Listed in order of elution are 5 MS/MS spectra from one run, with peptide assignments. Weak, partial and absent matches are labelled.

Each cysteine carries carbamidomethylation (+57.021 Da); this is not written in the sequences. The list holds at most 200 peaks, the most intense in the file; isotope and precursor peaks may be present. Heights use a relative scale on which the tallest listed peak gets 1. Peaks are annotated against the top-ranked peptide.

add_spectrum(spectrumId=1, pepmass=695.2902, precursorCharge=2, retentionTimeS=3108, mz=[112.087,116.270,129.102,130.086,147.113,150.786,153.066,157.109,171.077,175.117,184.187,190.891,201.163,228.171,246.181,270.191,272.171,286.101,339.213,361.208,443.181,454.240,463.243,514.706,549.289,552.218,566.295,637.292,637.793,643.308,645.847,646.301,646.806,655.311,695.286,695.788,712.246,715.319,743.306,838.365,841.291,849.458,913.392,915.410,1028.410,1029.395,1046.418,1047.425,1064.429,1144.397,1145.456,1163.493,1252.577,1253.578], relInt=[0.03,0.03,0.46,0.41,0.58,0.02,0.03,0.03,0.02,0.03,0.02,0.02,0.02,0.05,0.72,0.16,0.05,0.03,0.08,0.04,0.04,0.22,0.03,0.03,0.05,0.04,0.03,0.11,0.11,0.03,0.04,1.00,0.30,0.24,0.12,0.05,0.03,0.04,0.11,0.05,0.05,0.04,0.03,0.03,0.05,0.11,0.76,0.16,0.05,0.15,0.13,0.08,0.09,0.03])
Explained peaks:
y1 +K: 147.113
y2 +V: 246.181
y3 +D: 361.208
y5 +ST: 549.289
y7 +CE: 838.365
b2 +RL: 270.191
b4 +S[Phospho]D: 552.218
b5 +C: 712.246
b6 +E: 841.291
b9 +STD: 1144.397
y1-H2O: 129.102
y1-NH3: 130.086
y2-H2O: 228.171
b3-H3PO4: 339.213
b4-H3PO4: 454.240
b9-H3PO4: 1046.418
p-H3PO4^2: 646.301
p^2: 695.286
immonium R-NH3: 112.087
p-H3PO4^2+i: 646.806
p^2+i: 695.788
b9-H3PO4+i: 1047.425
ID: RLS[Phospho]DCESTDVK (confidence 0.99)

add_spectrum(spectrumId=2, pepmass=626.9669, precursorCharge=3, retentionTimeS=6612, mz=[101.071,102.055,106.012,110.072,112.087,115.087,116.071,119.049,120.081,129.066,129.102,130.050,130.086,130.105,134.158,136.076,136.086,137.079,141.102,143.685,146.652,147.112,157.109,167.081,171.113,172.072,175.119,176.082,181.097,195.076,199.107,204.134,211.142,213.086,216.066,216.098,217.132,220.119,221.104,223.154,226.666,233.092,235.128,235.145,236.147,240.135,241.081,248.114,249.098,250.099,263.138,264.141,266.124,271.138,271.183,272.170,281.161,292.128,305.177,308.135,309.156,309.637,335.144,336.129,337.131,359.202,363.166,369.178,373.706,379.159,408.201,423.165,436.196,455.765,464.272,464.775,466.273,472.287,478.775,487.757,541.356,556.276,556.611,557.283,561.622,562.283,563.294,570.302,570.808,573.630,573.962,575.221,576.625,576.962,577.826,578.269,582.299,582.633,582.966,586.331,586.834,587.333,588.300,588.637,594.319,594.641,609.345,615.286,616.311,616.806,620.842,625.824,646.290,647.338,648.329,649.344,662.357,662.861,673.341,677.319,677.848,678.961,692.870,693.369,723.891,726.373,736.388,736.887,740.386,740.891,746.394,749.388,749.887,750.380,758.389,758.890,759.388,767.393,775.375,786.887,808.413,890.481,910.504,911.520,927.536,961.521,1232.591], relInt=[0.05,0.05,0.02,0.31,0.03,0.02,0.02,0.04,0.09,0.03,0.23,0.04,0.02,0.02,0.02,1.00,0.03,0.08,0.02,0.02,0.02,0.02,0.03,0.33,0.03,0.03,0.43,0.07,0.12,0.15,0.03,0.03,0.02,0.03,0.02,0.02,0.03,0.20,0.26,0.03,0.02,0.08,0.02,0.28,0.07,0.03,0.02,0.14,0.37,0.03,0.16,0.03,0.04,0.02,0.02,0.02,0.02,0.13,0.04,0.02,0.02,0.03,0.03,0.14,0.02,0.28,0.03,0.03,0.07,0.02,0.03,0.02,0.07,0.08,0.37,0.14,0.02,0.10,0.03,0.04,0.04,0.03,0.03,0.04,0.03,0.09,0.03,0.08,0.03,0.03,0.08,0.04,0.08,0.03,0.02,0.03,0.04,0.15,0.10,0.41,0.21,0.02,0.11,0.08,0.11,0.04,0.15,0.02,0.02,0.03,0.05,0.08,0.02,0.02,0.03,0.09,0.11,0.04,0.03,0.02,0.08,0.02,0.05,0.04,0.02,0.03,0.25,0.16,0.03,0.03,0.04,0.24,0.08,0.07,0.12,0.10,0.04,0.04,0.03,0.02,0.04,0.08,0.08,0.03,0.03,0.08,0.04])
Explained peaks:
y1 +R: 175.119
y4 +PLR: 541.356
y4^2: 271.183
y8: 927.536
y8^2: 464.272
y10^2 +PF: 586.331
b2 +QH: 266.124
y1-H2O: 157.109
y8-NH3: 910.504
y11-H3PO4^2: 620.842
b2-H2O: 248.114
b2-NH3: 249.098
b3-H2O: 335.144
b3-NH3: 336.129
b4-NH3: 423.165
a1: 101.071
immonium H: 110.072
immonium R-NH3: 112.087
immonium F: 120.081
b2-NH3+i: 250.099
b3-NH3+i: 337.131
y8^2+i: 464.775
y10^2+i: 586.834
y10^2+2i: 587.333
ID: QHSSTS[Phospho]PFPTSTPLRR (confidence 0.65); or QHS[Phospho]STSPFPTSTPLRR (confidence 0.20)
The peaks do not settle the modification site.

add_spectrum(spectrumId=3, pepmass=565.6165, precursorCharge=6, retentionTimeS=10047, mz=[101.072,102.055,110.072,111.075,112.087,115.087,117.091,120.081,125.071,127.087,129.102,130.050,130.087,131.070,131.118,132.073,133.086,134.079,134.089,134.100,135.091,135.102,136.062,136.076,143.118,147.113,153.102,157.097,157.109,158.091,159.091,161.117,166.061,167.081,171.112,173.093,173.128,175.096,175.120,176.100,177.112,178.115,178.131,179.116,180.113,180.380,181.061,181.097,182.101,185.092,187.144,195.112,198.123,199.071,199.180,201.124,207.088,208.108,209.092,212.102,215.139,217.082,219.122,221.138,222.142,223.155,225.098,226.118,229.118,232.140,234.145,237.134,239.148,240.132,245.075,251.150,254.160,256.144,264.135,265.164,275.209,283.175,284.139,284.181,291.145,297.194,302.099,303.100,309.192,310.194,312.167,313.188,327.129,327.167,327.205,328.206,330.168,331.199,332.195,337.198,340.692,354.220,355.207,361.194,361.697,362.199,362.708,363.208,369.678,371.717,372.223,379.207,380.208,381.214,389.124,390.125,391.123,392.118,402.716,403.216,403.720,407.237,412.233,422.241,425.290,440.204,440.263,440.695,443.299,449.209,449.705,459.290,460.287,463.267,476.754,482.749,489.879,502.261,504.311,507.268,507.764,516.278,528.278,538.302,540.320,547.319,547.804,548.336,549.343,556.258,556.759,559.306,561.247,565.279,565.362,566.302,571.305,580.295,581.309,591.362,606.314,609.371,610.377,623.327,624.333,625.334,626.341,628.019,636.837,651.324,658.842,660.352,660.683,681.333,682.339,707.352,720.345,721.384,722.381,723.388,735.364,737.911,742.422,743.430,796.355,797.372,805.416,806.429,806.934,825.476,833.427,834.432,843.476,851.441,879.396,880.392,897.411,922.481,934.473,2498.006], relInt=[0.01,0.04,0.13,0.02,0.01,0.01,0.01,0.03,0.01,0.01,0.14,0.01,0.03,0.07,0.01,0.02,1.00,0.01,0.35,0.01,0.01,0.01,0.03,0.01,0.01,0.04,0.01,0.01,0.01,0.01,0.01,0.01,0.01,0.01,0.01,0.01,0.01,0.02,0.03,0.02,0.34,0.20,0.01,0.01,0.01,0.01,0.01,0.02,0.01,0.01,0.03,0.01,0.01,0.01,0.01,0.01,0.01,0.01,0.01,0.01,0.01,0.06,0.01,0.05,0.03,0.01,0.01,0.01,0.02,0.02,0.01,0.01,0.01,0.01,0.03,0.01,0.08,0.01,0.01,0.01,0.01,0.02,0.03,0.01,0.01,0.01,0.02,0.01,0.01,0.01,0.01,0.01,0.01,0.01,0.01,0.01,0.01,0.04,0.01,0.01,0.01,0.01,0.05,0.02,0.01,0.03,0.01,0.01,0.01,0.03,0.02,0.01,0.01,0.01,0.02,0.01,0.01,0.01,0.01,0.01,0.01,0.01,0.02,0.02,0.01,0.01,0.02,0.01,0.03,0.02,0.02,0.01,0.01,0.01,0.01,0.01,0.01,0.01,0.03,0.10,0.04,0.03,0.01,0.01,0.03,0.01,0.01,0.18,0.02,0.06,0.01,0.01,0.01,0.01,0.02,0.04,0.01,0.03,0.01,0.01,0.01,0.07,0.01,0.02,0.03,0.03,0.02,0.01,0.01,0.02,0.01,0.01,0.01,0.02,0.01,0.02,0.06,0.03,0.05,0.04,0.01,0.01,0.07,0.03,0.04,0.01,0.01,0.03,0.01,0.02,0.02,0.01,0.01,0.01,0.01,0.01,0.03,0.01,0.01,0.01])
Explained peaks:
y1 +K: 147.113
y2 +K: 275.209
y4 +PA: 443.299
y6 +PS[Phospho]: 707.352
y18^3: 660.352
b2 +RP: 254.160
b3 +T: 355.207
b6 +PND: 681.333
b7 +D: 796.355
b8 +T: 897.411
b8^2: 449.209
y1-H2O: 129.102
y1-NH3: 130.087
y4-H2O: 425.290
y6-H3PO4: 609.371
y14-H3PO4^2: 737.911
y15-H3PO4^2: 806.429
b2-NH3: 237.134
b3-H2O: 337.198
b8-H2O: 879.396
b8-NH3: 880.392
b8-H2O^2: 440.204
b8-NH3^2: 440.695
immonium E: 102.055
immonium H: 110.072
immonium R-NH3: 112.087
immonium H+i: 111.075
y6-H3PO4+i: 610.377
y18^3+i: 660.683
b6+i: 682.339
y15-H3PO4^2+i: 806.934
ID: RPTPNDDTLDEGVGLVHSNIATEHIPS[Phospho]PAKK (confidence 0.90)

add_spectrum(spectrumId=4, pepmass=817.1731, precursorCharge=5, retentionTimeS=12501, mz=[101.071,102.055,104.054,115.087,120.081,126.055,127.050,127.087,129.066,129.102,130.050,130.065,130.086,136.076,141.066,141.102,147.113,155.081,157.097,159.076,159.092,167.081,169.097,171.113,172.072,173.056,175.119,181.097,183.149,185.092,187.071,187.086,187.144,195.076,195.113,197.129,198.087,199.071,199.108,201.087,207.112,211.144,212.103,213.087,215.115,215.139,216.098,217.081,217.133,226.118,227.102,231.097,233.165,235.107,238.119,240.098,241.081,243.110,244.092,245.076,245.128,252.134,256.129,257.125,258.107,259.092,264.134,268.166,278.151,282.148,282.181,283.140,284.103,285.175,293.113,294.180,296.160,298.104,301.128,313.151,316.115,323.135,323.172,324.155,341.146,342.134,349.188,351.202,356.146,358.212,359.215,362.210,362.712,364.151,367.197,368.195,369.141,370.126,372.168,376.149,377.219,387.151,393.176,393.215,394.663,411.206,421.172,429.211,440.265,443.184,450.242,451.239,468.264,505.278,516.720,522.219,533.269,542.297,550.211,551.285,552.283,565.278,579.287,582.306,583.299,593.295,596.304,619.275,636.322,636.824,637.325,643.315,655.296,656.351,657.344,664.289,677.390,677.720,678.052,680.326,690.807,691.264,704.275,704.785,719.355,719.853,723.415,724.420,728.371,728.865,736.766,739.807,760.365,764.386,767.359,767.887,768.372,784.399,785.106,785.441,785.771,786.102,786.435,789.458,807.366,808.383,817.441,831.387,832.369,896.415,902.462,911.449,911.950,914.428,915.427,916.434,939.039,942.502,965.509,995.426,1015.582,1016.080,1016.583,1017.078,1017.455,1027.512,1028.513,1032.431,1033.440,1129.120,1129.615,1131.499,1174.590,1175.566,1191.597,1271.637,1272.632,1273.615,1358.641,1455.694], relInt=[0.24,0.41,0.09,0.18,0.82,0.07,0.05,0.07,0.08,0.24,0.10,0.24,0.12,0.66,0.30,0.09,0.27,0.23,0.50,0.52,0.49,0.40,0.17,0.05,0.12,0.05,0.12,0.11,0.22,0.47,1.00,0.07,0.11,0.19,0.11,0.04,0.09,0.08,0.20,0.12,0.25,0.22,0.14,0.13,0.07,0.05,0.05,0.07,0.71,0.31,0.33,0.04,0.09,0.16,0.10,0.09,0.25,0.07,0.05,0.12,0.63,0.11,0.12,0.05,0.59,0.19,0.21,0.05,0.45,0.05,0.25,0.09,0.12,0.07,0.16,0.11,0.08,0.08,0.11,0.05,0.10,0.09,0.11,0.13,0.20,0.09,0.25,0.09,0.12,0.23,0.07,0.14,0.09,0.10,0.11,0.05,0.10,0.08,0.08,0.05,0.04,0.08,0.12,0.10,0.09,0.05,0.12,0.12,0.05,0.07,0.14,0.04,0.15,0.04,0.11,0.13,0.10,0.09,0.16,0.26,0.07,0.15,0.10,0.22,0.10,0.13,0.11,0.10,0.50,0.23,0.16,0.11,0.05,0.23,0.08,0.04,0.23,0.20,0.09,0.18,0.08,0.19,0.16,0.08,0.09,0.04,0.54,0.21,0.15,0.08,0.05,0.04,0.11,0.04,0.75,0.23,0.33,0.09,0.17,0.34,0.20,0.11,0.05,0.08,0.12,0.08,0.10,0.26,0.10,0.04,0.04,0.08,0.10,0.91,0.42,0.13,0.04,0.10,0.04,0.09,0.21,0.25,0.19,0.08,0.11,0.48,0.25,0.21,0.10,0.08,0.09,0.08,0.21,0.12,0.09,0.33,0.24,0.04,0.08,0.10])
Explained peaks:
y1 +K: 147.113
y2 +M: 278.151
y3 +A: 349.188
y4 +T: 450.242
y5 +T: 551.285
y6 +E: 680.326
y7 +S: 767.359
y8 +F: 914.428
y9 +L: 1027.512
y10 +F: 1174.590
y11 +P: 1271.637
y11^2: 636.322
y12 +S: 1358.641
y13 +P: 1455.694
y13^2: 728.371
y17^2: 911.449
b2 +GE: 187.071
b3 +A: 258.107
b4 +Y: 421.172
b5 +E: 550.211
b7 +PL: 760.365
b8 +A: 831.387
b9 +W: 1017.455
b10 +N: 1131.499
y1-H2O: 129.102
y1-NH3: 130.086
y5-H2O: 533.269
y8-H2O: 896.415
y10-NH3^2: 579.287
y13-H2O^2: 719.355
y17-H2O^2: 902.462
b3-H2O: 240.098
a2: 159.076
a4: 393.176
a5: 522.219
internal TGG-H2O: 198.087
internal GGP: 212.103
internal TGG: 216.098
internal SAP-H2O: 238.119
internal SAP: 256.129
internal PLA: 282.181
internal PPT: 296.160
internal TGGP: 313.151
internal NPE-H2O: 323.135
internal NPE: 341.146
internal PEE: 356.146
internal PFL: 358.212
internal EAY: 364.151
internal APPT: 367.197
internal AWN: 372.168
internal PSPF: 429.211
internal PFLF: 505.278
internal PSPFL: 542.297
internal PLAWN: 582.306
immonium E: 102.055
immonium M: 104.054
immonium F: 120.081
immonium Y: 136.076
immonium W: 159.092
internal PFL+i: 359.215
y11^2+i: 636.824
y11^2+2i: 637.325
y13-H2O^2+i: 719.853
y17^2+i: 911.950
y8+i: 915.427
y8+2i: 916.434
y9+i: 1028.513
y11+i: 1272.632
ID: GEAYEPLAWNPEES[Phospho]TGGPHSAPPTAPSPFLFSETTAMK (confidence 0.40); or GEAYEPLAWNPEESTGGPHS[Phospho]APPTAPSPFLFSETTAMK (confidence 0.25); or GEAYEPLAWNPEEST[Phospho]GGPHSAPPTAPSPFLFSETTAMK (confidence 0.20); or GEAYEPLAWNPEESTGGPHSAPPT[Phospho]APSPFLFSETTAMK (confidence 0.10)
The peaks do not settle the modification site.

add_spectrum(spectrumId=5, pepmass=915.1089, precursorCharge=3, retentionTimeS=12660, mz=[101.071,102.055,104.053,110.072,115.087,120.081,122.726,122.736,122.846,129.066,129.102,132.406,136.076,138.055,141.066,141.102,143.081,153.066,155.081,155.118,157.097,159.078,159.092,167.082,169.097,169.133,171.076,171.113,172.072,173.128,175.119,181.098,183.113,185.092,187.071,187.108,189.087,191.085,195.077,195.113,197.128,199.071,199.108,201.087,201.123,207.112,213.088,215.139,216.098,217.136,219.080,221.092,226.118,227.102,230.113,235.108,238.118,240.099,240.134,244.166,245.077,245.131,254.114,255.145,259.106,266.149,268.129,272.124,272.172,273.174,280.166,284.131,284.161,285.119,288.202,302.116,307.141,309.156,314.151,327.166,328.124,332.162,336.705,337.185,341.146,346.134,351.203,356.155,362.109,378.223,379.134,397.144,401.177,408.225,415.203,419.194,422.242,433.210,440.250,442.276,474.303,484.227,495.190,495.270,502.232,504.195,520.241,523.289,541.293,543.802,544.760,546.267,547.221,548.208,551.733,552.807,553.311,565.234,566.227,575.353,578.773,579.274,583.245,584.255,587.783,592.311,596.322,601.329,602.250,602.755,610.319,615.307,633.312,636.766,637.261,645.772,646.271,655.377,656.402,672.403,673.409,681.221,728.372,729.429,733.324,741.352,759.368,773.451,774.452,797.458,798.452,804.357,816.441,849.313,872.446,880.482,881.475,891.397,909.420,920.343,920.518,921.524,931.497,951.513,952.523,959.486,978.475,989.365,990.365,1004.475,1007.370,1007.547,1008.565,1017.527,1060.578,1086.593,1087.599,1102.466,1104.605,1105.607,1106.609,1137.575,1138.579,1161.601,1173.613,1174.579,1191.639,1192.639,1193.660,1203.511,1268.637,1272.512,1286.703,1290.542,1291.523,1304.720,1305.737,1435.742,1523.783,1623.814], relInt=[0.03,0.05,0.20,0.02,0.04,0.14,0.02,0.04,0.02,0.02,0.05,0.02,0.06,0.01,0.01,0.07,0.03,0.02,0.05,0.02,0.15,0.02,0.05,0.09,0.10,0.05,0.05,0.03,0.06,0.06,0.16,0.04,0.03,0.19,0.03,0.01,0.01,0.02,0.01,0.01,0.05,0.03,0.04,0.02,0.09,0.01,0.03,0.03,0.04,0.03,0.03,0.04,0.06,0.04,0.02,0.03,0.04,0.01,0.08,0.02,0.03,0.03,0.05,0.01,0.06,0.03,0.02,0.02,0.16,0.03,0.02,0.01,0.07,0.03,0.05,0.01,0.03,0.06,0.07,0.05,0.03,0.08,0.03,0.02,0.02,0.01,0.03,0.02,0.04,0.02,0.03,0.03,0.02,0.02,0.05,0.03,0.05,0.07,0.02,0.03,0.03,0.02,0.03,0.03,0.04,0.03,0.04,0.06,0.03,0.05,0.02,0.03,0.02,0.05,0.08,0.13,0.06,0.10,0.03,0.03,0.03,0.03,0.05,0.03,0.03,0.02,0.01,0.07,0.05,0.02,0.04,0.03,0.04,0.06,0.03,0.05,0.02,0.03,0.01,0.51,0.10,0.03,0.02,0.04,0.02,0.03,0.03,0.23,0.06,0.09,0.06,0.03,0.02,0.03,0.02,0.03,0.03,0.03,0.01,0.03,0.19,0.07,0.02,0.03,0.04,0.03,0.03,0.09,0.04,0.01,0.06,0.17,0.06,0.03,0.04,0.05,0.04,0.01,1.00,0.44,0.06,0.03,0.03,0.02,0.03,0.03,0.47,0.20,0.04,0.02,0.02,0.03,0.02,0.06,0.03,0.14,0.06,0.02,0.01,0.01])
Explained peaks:
y1 +R: 175.119
y2 +I: 288.202
y4 +SV: 474.303
y5 +T: 575.353
y6 +P: 672.403
y6^2: 336.705
y7 +T: 773.451
y8 +F: 920.518
y9 +S: 1007.547
y10 +P: 1104.605
y10^2: 552.807
y11 +S: 1191.639
y11^2: 596.322
y12 +L: 1304.720
b2 +GN: 172.072
b3 +S: 259.106
b4 +S: 346.134
b7 +S[Phospho]PA: 681.221
b9 +PA: 849.313
b10 +A: 920.343
b11 +S: 1007.370
y6-NH3: 655.377
y7-H2O^2: 378.223
y9-H2O^2: 495.270
y10-H2O: 1086.593
y10-H2O^2: 543.802
y11-H2O: 1173.613
y12-H2O: 1286.703
b4-H2O: 328.124
b7-H3PO4: 583.245
b11-H2O: 989.365
b12-H2O: 1102.466
b13-H2O: 1203.511
b14-H2O: 1290.542
b14-NH3: 1291.523
p-NH3^3: 909.420
internal AA-CO: 115.087
internal AS-H2O: 141.066
internal PA-CO: 141.102
internal AA: 143.081
internal SP-CO: 157.097
internal AS: 159.078
internal SP-H2O: 167.082
internal PA: 169.097
internal TS-H2O: 171.076
internal TP-CO: 171.113
internal SI-CO: 173.128
internal TP-H2O: 181.098
internal SI-H2O: 183.113
internal SP: 185.092
internal SV: 187.108
internal TS: 189.087
internal SM-CO: 191.085
internal IT-H2O: 197.128
internal TP: 199.108
internal SI: 201.123
internal SF-CO: 207.112
internal IT: 215.139
internal ML-CO: 217.136
internal SM: 219.080
internal AAS: 230.113
internal SF: 235.108
internal APA: 240.134
internal ML: 245.131
internal SPS-H2O: 254.114
internal PAP: 266.149
internal SPS: 272.124
internal SML-H2O: 314.151
internal PAAS: 327.166
internal SML: 332.162
internal PAPA: 337.185
internal PAPAA: 408.225
internal SMLS: 419.194
internal ITSM: 433.210
internal PAASI: 440.250
immonium M: 104.053
immonium F: 120.081
y10^2+i: 553.311
y6+i: 673.409
y7+i: 774.452
y8+i: 921.524
b11-H2O+i: 990.365
y10-H2O+i: 1087.599
y10+i: 1105.607
y10+2i: 1106.609
y11+i: 1192.639
ID: GNSSS[Phospho]PAPAASITSMLSPSFTPTSVIR (confidence 0.70); or GNSS[Phospho]SPAPAASITSMLSPSFTPTSVIR (confidence 0.25)
The peaks do not settle the modification site.

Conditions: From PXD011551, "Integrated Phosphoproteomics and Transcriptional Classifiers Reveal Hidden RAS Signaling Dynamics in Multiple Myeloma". Sample from Homo sapiens. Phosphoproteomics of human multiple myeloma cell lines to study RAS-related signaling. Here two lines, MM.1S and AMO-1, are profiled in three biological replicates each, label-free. Conditions of this sample: health: multiple myeloma; strain: AMO-1; extract: phosphopeptide enrichment (Fe3+-IMAC). The sample was digested using trypsin. Fragment spectra were generated by HCD and measured on Q Exactive Plus.